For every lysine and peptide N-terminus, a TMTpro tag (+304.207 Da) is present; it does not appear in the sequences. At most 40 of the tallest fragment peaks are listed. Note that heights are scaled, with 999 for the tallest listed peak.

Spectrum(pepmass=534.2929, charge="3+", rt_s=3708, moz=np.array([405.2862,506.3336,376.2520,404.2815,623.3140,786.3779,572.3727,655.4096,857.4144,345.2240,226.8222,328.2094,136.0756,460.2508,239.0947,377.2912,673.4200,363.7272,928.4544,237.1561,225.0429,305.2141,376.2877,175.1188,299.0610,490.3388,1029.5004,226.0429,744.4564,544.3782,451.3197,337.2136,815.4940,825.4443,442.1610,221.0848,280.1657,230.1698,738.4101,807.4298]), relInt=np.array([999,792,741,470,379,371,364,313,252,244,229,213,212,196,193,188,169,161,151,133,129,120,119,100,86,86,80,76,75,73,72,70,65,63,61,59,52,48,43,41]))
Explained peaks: 175.12: y1 +R; 345.22: y3 +VA; 460.25: y4 +D; 623.31: y5 +Y; 786.38: y6 +Y; 857.41: y7 +A; 928.45: y8 +A; 1029.50: y9 +T; 376.25: b1 +A; 572.37: b3 +PV; 673.42: b4 +T; 744.46: b5 +A; 815.49: b6 +A; 655.41: b4-H2O; 544.38: a3; 442.16: int(YYD); 136.08: immonium Y; 305.21: intact tag
Best candidate: APVTAAYYDVAR (firm)
Modified residues: only the fixed ones
Calculated monoisotopic mass: 1599.8581 Da
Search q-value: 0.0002
Protein's organism: Bdellovibrio bacteriovorus
Neutral mass: 1599.857 Da
Stretches of unproven order: P2-V3, V10-A11

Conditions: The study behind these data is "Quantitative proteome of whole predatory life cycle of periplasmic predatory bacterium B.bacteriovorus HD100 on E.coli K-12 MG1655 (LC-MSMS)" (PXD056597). Source organism: Bdellovibrio bacteriovorus HD100. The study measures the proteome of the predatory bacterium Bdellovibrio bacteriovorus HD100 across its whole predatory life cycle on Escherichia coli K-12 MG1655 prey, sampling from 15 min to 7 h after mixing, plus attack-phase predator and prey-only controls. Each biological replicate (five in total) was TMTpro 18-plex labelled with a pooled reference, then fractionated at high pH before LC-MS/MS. Recorded for this sample: strain: HD100 and K-12 MG1655; material: cell pellet; genotype: wild type; medium: Ca/HEPES buffer. Protease for the digest: trypsin. MS/MS acquired on Orbitrap Fusion Lumos.